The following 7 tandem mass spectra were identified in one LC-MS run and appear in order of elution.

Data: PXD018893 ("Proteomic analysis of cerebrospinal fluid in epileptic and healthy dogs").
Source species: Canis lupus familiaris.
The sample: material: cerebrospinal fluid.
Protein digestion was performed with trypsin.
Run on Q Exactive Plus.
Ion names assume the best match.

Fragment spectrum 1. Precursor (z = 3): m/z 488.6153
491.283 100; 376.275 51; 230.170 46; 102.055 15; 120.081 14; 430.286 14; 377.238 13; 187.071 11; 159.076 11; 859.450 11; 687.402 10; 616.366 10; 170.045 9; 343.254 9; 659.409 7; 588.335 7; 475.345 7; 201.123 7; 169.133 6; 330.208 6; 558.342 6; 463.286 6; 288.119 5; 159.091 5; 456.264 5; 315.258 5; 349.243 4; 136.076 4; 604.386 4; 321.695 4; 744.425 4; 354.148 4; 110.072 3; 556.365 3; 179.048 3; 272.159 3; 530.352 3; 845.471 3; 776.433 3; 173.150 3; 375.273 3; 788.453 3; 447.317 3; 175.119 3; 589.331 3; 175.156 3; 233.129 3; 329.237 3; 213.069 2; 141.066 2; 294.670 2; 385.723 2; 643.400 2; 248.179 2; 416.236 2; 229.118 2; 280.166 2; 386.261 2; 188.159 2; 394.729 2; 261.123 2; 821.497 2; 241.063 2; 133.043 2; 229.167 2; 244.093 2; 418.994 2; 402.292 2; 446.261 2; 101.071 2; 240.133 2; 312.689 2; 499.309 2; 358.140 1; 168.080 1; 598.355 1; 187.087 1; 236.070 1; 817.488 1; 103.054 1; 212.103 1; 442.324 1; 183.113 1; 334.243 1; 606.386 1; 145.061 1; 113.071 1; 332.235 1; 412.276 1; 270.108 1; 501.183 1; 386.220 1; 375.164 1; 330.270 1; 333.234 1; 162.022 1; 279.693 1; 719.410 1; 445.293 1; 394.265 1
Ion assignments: [(376.275, "y(1)"), (604.386, "y(3)"), (719.410, "y(4)"), (776.433, "y(5)"), (343.254, "b(1)"), (430.286, "b(2)"), (616.366, "b(3)"), (687.402, "b(4)"), (744.425, "b(5)"), (859.450, "b(6)"), (412.276, "b(2)-H2O"), (598.355, "b(3)-H2O"), (315.258, "a(1)"), (402.292, "a(2)"), (659.409, "a(4)"), (244.093, "int AGD"), (159.091, "W immonium"), (230.170, "intact tag")]
Candidate: (+229.16)-ISWAGDLDK(+229.16) at M+1 (confidence 99%)
Theoretical neutral mass: 1461.8233 Da | Intensity explained: 34% | Observed mass: 1462.824 Da (M+1 peak) | Order taken from the database: L7-D8

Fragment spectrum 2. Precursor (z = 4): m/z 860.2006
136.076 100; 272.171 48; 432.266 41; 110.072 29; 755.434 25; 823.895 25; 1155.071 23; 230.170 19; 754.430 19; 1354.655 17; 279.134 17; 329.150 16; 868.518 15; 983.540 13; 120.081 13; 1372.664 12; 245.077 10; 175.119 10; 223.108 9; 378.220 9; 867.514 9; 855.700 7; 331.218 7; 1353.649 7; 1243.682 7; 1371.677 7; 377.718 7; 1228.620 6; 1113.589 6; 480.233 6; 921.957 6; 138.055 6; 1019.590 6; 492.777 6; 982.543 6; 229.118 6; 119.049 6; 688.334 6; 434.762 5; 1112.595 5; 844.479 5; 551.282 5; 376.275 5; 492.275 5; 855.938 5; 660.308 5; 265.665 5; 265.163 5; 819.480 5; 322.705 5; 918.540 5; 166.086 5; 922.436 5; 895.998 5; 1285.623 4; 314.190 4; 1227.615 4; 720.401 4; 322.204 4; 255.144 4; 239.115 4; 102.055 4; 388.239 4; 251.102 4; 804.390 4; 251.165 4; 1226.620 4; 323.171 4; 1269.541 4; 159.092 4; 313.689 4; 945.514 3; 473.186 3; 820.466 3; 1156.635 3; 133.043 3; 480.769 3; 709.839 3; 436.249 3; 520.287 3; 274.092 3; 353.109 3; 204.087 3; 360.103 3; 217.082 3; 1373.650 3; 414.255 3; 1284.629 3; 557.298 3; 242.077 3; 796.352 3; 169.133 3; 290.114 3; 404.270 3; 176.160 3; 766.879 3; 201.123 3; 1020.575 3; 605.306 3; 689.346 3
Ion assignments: [(175.119, "y(1)"), (520.287, "y(4)"), (720.401, "y(6)"), (819.480, "y(7)"), (918.540, "y(8)"), (1019.590, "y(9)"), (1156.635, "y(10)"), (1243.682, "y(11)"), (895.998, "y(16)²⁺"), (480.233, "b(6)²⁺"), (660.308, "b(9)²⁺"), (709.839, "b(10)²⁺"), (823.895, "b(12)²⁺"), (921.957, "b(14)²⁺"), (855.700, "parent-NH3⁴⁺"), (110.072, "H immonium"), (120.081, "F immonium"), (133.043, "C(cam) immonium"), (230.170, "intact tag")]
Candidate: (+229.16)-SC(+57.02)RPNDVTC(+57.02)VLDPVHTISHTVVSLPTFR at M+1 (confidence 90%)
Theoretical neutral mass: 3435.7594 Da | Intensity explained: 20% | Observed mass: 3436.773 Da (M+1 peak) | Order taken from the database: S1-D6, V7-C9, L11-D12, P13-V14, H15-I17, S23-L24, P25-F27

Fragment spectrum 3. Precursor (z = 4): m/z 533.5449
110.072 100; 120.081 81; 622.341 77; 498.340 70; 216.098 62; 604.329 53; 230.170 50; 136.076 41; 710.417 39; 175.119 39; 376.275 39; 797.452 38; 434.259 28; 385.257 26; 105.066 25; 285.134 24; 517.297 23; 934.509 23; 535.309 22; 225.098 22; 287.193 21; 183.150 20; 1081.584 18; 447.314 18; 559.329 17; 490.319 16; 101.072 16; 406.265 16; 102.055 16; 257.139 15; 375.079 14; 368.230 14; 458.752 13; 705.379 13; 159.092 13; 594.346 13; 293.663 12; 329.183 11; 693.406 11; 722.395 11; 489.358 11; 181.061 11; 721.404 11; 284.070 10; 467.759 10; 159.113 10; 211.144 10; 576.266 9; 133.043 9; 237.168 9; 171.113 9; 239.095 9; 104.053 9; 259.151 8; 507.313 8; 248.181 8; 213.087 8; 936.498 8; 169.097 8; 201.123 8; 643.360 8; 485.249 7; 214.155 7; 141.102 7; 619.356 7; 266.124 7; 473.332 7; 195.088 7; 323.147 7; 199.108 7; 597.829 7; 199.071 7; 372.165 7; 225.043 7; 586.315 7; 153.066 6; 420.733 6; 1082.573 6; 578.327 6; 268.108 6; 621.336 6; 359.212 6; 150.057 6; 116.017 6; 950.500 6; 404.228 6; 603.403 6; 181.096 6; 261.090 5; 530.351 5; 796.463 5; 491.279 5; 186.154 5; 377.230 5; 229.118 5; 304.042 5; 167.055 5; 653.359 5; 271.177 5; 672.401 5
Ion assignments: [(175.119, "y(1)"), (385.257, "y(3)"), (498.340, "y(4)"), (710.417, "y(6)"), (797.452, "y(7)"), (934.509, "y(8)"), (467.759, "y(8)²⁺"), (1081.584, "y(9)"), (597.829, "y(10)²⁺"), (705.379, "y(12)²⁺"), (287.193, "b(1)"), (434.259, "b(2)"), (535.309, "b(3)"), (622.341, "b(4)"), (721.404, "b(5)"), (936.498, "b(7)"), (271.177, "y(2)-NH3"), (368.230, "y(3)-NH3"), (458.752, "y(8)-H2O²⁺"), (653.359, "y(11)-NH3²⁺"), (517.297, "b(3)-H2O"), (604.329, "b(4)-H2O"), (406.265, "a(2)"), (507.313, "a(3)"), (594.346, "a(4)"), (183.150, "int LP-CO"), (201.123, "int DL-CO"), (211.144, "int LP"), (213.087, "int PD"), (216.098, "int SQ"), (225.098, "int HS"), (229.118, "int DL"), (257.139, "int FH-CO"), (285.134, "int FH"), (329.183, "int SQI"), (372.165, "int FHS"), (485.249, "int IFHS"), (101.072, "Q immonium"), (110.072, "H immonium"), (120.081, "F immonium"), (230.170, "intact tag")]
Candidate: (+229.16)-GFTSVSQIFHSPDLPIR at M+1 (confidence 99%)
Theoretical neutral mass: 2129.1472 Da | Intensity explained: 65% | Observed mass: 2130.150 Da (M+1 peak) | Order taken from the database: S6-Q7, P12-D13, P15-I16

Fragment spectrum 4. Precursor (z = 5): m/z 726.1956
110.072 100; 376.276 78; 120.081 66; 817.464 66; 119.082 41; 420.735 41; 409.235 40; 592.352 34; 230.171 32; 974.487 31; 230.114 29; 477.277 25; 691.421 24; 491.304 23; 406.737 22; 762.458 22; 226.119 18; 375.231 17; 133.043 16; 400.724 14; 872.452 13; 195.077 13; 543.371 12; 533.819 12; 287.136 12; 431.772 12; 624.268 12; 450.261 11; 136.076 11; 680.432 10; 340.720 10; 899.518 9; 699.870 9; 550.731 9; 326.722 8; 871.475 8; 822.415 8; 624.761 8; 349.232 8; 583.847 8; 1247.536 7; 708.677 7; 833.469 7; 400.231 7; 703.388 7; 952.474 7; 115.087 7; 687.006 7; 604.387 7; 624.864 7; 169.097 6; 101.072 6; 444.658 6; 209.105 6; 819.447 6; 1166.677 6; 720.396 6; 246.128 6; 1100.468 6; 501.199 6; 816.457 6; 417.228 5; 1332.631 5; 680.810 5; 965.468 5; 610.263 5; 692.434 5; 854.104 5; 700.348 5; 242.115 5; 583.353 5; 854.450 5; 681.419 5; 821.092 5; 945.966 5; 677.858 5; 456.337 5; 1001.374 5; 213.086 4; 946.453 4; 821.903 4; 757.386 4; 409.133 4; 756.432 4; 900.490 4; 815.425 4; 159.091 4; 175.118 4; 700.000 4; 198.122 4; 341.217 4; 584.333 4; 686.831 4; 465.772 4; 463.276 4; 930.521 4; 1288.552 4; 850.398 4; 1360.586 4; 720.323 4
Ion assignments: [(376.276, "y(1)"), (491.304, "y(2)"), (604.387, "y(3)"), (691.421, "y(4)"), (762.458, "y(5)"), (899.518, "y(6)"), (450.261, "y(6)²⁺"), (1166.677, "y(9)"), (583.847, "y(9)²⁺"), (871.475, "y(14)²⁺"), (821.092, "y(20)³⁺"), (456.337, "b(2)"), (543.371, "b(3)"), (680.432, "b(4)"), (340.720, "b(4)²⁺"), (420.735, "b(5)²⁺"), (477.277, "b(6)²⁺"), (533.819, "b(7)²⁺"), (583.353, "b(8)²⁺"), (681.419, "b(10)-H2O²⁺"), (169.097, "int PA"), (209.105, "int HA"), (110.072, "H immonium"), (120.081, "F immonium"), (133.043, "C(cam) immonium"), (230.171, "intact tag")]
Candidate: (+229.16)-LLSHC(+57.02)LLVTLAC(+57.02)HHPTEFTPAVHASLDK(+229.16) at M+1 (confidence 99%)
Theoretical neutral mass: 3624.9315 Da | Intensity explained: 44% | Observed mass: 3625.942 Da (M+1 peak) | Order taken from the database: L1-L2, T9-H14, P15-T19, P20-V22

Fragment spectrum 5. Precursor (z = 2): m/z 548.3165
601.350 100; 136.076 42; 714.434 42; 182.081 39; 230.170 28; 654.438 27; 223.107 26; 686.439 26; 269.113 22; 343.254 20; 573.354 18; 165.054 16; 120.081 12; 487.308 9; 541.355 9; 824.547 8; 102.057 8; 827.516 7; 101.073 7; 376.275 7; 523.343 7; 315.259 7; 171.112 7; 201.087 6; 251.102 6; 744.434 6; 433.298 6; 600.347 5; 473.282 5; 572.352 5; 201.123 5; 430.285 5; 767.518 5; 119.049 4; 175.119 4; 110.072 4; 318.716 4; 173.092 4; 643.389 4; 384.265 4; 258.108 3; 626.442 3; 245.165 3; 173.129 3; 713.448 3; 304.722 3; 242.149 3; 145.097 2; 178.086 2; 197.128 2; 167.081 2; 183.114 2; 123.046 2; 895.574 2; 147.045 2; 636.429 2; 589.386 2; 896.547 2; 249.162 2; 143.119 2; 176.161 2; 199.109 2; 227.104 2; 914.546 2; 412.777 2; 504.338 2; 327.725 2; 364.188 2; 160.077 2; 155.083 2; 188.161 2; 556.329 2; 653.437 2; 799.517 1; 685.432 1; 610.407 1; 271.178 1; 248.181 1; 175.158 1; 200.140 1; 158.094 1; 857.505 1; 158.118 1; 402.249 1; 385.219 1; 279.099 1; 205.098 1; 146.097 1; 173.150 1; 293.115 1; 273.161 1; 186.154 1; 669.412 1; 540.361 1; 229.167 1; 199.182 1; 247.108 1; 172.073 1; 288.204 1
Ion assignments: [(182.081, "y(1)"), (269.113, "y(2)"), (343.254, "b(1)"), (430.285, "b(2)"), (487.308, "b(3)"), (601.350, "b(4)"), (714.434, "b(5)"), (827.516, "b(6)"), (914.546, "b(7)"), (251.102, "y(2)-H2O"), (364.188, "y(3)-H2O"), (896.547, "b(7)-H2O"), (315.259, "a(1)"), (573.354, "a(4)"), (686.439, "a(5)"), (799.517, "a(6)"), (172.073, "int GN"), (173.129, "int LS-CO"), (183.114, "int LS-H2O"), (201.123, "int LS"), (136.076, "Y immonium"), (230.170, "intact tag")]
Candidate: (+229.16)-LSGNILSY (confidence 99%)
Theoretical neutral mass: 1094.6175 Da | Precursor mass error: +0.9 ppm | Intensity explained: 57% | Observed mass: 1094.618 Da | Order taken from the database: none

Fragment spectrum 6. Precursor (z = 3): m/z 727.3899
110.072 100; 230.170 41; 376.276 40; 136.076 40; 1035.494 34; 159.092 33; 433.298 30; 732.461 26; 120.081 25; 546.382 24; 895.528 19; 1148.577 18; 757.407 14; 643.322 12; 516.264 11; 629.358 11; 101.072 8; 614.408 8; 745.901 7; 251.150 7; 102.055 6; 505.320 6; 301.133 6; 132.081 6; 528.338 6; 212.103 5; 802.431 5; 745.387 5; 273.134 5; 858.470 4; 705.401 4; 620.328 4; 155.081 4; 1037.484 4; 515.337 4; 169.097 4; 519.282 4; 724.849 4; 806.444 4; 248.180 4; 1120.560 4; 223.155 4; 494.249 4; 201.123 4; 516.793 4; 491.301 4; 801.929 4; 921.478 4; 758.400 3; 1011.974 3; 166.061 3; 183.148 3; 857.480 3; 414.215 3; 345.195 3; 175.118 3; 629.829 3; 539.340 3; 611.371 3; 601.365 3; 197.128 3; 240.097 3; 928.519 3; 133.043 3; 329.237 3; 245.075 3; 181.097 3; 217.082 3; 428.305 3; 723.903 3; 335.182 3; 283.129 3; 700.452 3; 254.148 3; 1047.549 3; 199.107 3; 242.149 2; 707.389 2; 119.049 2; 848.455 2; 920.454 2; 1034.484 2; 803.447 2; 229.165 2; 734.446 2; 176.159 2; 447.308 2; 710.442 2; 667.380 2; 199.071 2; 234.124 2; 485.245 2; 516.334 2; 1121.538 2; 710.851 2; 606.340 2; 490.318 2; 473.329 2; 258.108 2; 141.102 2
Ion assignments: [(376.276, "y(1)"), (433.298, "y(2)"), (546.382, "y(3)"), (732.461, "y(4)"), (895.528, "y(5)"), (516.793, "y(6)²⁺"), (345.195, "b(1)"), (516.264, "b(3)"), (629.358, "b(4)"), (757.407, "b(5)"), (920.454, "b(6)"), (1035.494, "b(7)"), (1148.577, "b(8)"), (643.322, "b(9)²⁺"), (724.849, "b(10)²⁺"), (223.155, "int LH-CO"), (242.149, "int LQ"), (251.150, "int LH"), (414.215, "int LHY"), (101.072, "Q immonium"), (110.072, "H immonium"), (136.076, "Y immonium"), (159.092, "W immonium"), (230.170, "intact tag")]
Candidate: (+229.16)-N(+0.98)GNLQYDLHYWLGK(+229.16) (confidence 98%)
Theoretical neutral mass: 2179.1468 Da | Precursor mass error: +0.5 ppm | Intensity explained: 64% | Observed mass: 2179.148 Da | Order taken from the database: G2-N3

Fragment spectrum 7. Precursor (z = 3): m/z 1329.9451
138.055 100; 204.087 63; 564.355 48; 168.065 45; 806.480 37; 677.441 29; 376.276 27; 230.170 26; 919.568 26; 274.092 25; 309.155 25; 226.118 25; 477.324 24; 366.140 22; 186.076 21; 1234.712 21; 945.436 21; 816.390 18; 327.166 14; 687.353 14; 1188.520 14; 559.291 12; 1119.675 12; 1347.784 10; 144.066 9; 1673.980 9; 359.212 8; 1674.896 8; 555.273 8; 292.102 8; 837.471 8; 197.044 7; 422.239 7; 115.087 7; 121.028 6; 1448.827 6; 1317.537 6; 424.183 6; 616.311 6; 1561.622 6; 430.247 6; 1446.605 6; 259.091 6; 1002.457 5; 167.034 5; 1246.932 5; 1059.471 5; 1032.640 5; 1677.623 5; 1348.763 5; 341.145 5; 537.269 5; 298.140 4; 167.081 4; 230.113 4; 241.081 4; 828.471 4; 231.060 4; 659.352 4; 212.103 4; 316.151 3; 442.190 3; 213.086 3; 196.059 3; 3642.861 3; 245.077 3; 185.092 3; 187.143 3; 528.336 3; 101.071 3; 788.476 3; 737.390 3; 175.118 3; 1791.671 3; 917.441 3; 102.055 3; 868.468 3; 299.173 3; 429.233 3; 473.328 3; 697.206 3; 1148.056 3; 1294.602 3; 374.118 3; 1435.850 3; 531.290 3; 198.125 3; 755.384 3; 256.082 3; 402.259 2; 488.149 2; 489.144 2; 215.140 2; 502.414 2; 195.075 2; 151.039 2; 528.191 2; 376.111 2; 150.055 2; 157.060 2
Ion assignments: [(376.276, "y(1)"), (477.324, "y(2)"), (564.355, "y(3)"), (677.441, "y(4)"), (806.480, "y(5)"), (919.568, "y(6)"), (1032.640, "y(7)"), (1119.675, "y(8)"), (1234.712, "y(9)"), (1347.784, "y(10)"), (1448.827, "y(11)"), (1673.980, "y(13)"), (837.471, "y(13)²⁺"), (359.212, "b(1)"), (430.247, "b(2)"), (559.291, "b(3)"), (616.311, "b(4)"), (687.353, "b(5)"), (816.390, "b(6)"), (945.436, "b(7)"), (1002.457, "b(8)"), (1059.471, "b(9)"), (1188.520, "b(10)"), (1446.605, "b(12)"), (1561.622, "b(13)"), (1791.671, "b(15)"), (788.476, "y(5)-H2O"), (828.471, "y(13)-H2O²⁺"), (402.259, "a(2)"), (531.290, "a(3)"), (659.352, "a(5)"), (917.441, "a(7)"), (298.140, "int IDS-H2O"), (309.155, "int PQT-H2O"), (316.151, "int IDS"), (327.166, "int PQT"), (341.145, "int DPQ"), (374.118, "int EED"), (429.233, "int IDSL"), (442.190, "int DPQT"), (489.144, "int EEDD"), (555.273, "int PQTID"), (101.071, "Q immonium"), (102.055, "E immonium"), (230.170, "intact tag")]
Candidate: (+229.16)-EAEGAEEGGEEEDDDEEM(+15.99)DPQTIDSLIELSTK(+229.16) at M+3 (confidence 85%)
Theoretical neutral mass: 3983.7731 Da | Intensity explained: 51% | Observed mass: 3986.813 Da (M+3 peak) | Order taken from the database: E16-D19, P20-Q21